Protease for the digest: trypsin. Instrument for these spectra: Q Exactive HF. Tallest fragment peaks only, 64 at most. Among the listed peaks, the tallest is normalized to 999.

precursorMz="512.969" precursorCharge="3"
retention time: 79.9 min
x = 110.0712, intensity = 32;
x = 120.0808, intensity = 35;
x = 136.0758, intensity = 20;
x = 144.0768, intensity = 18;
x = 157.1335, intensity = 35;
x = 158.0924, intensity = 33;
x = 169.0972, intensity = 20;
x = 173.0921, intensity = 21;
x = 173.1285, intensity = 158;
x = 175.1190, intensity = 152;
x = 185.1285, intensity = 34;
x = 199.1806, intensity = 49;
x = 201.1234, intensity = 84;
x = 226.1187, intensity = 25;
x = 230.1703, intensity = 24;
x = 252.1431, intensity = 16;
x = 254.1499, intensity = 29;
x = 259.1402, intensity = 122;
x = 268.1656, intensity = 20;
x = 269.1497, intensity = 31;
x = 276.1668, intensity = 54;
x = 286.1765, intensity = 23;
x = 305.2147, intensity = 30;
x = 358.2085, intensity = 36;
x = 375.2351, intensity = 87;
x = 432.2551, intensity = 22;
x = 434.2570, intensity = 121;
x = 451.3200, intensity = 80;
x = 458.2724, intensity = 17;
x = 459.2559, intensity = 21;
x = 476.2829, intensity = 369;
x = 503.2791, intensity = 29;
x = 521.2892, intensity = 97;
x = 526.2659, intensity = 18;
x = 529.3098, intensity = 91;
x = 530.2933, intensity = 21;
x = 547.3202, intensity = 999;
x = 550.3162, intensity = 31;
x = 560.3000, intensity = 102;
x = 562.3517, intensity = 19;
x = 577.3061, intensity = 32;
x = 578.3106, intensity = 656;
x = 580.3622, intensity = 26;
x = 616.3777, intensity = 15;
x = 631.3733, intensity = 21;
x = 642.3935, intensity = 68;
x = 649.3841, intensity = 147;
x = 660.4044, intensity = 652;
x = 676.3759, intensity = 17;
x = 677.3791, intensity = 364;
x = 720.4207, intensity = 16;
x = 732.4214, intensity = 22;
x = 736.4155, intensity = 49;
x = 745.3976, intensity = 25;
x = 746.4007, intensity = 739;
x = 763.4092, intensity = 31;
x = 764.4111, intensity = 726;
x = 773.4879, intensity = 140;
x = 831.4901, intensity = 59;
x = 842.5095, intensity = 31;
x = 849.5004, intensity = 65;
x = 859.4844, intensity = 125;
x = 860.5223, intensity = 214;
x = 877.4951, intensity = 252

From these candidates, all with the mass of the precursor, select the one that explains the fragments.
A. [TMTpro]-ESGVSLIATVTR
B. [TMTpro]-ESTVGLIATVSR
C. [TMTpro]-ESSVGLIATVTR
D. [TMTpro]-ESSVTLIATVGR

Option A.

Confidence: 0.99
Identified fragments:
- 175.1190: y1 +R
- 276.1668: y2 +T
- 375.2351: y3 +V
- 476.2829: y4 +T
- 547.3202: y5 +A
- 660.4044: y6 +I
- 773.4879: y7 +L
- 860.5223: y8 +S
- 434.2570: b1 +[TMTpro]-E
- 521.2892: b2 +S
- 578.3106: b3 +G
- 677.3791: b4 +V
- 764.4111: b5 +S
- 877.4951: b6 +L
- 158.0924: y1-NH3
- 259.1402: y2-NH3
- 358.2085: y3-NH3
- 458.2724: y4-H2O
- 459.2559: y4-NH3
- 529.3098: y5-H2O
- 530.2933: y5-NH3
- 642.3935: y6-H2O
- 842.5095: y8-H2O
- 503.2791: b2-H2O
- 560.3000: b3-H2O
- 746.4007: b5-H2O
- 859.4844: b6-H2O
- 550.3162: a3
- 649.3841: a4
- 736.4155: a5
- 849.5004: a6
- 157.1335: internal IA-CO
- 173.0921: internal AT
- 173.1285: internal SL-CO
- 185.1285: internal IA
- 201.1234: internal SL
- 268.1656: internal IAT-H2O
- 286.1765: internal IAT
- 305.2147: intact tag